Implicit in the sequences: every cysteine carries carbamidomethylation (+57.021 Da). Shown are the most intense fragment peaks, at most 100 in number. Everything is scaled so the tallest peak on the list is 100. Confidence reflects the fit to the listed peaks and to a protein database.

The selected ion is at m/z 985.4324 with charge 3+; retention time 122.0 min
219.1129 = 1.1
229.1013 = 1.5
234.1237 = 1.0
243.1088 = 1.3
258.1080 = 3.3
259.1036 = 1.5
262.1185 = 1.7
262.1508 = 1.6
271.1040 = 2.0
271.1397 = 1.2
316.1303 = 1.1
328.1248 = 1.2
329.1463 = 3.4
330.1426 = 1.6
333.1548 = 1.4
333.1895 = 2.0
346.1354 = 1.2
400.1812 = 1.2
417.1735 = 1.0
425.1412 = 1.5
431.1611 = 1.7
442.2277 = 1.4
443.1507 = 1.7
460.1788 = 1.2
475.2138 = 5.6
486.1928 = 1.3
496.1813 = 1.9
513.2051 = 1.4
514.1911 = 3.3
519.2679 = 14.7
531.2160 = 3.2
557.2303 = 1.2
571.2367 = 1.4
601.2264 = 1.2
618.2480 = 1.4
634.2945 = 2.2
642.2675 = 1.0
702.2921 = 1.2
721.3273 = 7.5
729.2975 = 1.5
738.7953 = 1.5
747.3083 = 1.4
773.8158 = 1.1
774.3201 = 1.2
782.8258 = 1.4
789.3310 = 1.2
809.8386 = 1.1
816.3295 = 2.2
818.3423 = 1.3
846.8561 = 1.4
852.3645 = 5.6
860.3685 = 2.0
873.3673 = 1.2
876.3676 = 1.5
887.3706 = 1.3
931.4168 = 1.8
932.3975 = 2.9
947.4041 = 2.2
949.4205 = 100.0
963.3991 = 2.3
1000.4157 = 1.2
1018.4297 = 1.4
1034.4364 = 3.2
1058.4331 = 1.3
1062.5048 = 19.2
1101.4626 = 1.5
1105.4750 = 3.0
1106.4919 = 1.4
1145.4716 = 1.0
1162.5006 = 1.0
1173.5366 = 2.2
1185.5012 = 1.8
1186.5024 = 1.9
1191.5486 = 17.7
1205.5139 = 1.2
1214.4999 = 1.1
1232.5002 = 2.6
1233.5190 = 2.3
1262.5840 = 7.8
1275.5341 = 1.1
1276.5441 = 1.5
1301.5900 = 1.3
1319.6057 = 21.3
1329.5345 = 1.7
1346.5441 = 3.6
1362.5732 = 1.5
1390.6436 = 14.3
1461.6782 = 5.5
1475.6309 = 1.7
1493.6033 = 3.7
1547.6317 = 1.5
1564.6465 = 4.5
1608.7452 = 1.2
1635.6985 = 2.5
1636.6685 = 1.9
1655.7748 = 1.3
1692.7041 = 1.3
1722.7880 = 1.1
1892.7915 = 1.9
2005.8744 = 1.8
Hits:
#1 GGSSGNASSASHTMNFAAGAELPMSDWASR [secure, 99%]
Mods: none | Elemental formula: C121H184N38O45S2 | Theoretical neutral mass: 2953.2719 Da | Precursor error: +1.2 ppm | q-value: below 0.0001 | From protein: Uncharacterized protein (LtaPh_2719700, A0A640KKQ5) | Taxon: Leishmania tarentolae | Precursor neutral mass: 2953.275 Da | Order not fixed by the main ion series: G1-G5, S9-H12, S29-R30
Identified fragments: {"219.1129": "int. FA", "229.1013": "int. PM", "234.1237": "int. NF-CO", "243.1088": "int. GNA", "258.1080": "int. GAE", "259.1036": "int. SGN", "262.1185": "int. NF", "262.1508": "y2", "271.1040": "b4-H2O", "271.1397": "int. AAGA", "316.1303": "int. PMS", "328.1248": "b5-H2O", "329.1463": "int. AGAE", "330.1426": "int. SGNA", "333.1548": "int. NFA", "333.1895": "y3", "346.1354": "b5", "431.1611": "int. PMSD", "443.1507": "b6-NH3", "460.1788": "b6", "475.2138": "y8^2+", "513.2051": "b7-H2O", "514.1911": "b7-NH3", "519.2679": "y4", "531.2160": "b7", "601.2264": "b8-NH3", "618.2480": "b8", "634.2945": "y5", "721.3273": "y6", "738.7953": "b16-NH3^2+", "747.3083": "b16^2+", "773.8158": "b17-H2O^2+", "774.3201": "b17-NH3^2+", "782.8258": "b17^2+", "809.8386": "b18-NH3^2+", "818.3423": "b18^2+", "846.8561": "b19^2+", "852.3645": "y7", "873.3673": "b20-H2O^2+", "931.4168": "y8-H2O", "932.3975": "y8-NH3", "949.4205": "y8", "1000.4157": "b12", "1062.5048": "y9", "1101.4626": "b13", "1173.5366": "y10-H2O", "1191.5486": "y10", "1232.5002": "b14", "1262.5840": "y11", "1301.5900": "y12-H2O", "1319.6057": "y12", "1346.5441": "b15", "1390.6436": "y13", "1461.6782": "y14", "1493.6033": "b16", "1547.6317": "b17-NH3", "1564.6465": "b17", "1608.7452": "y15", "1692.7041": "b19", "1722.7880": "y16", "1892.7915": "b21", "2005.8744": "b22"}

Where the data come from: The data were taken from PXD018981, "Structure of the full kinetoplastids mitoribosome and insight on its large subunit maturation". The study's record names Leishmania tarentolae and Trypanosoma cruzi cruzi. Protein digestion was performed with trypsin. Instrument = Q Exactive; fragmentation = HCD.